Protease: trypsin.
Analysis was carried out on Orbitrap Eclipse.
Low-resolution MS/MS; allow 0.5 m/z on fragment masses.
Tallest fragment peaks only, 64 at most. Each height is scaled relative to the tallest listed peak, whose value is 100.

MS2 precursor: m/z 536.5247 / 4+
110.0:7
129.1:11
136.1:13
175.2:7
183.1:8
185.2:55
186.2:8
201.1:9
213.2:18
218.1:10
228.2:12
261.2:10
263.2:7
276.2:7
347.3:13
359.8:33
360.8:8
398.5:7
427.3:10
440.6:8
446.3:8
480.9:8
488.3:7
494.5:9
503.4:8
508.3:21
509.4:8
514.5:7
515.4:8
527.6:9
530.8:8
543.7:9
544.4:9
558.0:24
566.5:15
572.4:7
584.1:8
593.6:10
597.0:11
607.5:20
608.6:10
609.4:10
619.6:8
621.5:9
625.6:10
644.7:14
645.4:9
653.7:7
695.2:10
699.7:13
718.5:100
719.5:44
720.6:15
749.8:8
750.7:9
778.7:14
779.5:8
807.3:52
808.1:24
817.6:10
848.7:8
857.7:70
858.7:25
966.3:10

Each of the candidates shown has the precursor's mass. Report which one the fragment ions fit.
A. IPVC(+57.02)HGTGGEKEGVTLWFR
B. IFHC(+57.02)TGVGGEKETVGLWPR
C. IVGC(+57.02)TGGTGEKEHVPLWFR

Candidate C, IVGC(+57.02)TGGTGEKEHVPLWFR. The b and y ion matches total 6 for A, 8 for B and 19 for C.

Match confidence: 99%
Peaks accounted for: 110.0 = imm H | 175.2 = y(1) | 185.2 = a(2) | 213.2 = b(2) | 359.8 = y(5) 2+ | 503.4 = a(5) | 508.3 = y(3) | 509.4 = y(3) M+1 | 530.8 = b(11) 2+ | 621.5 = y(4) | 625.6 = y(16) 3+ | 645.4 = b(7) | 699.7 = y(11) 2+ | 718.5 = y(5) | 719.5 = y(5) M+1 | 749.8 = y(12) 2+ | 778.7 = y(13) 2+ | 807.3 = y(14) 2+ | 817.6 = y(6) | 857.7 = y(15) 2+ | 966.3 = y(17) 2+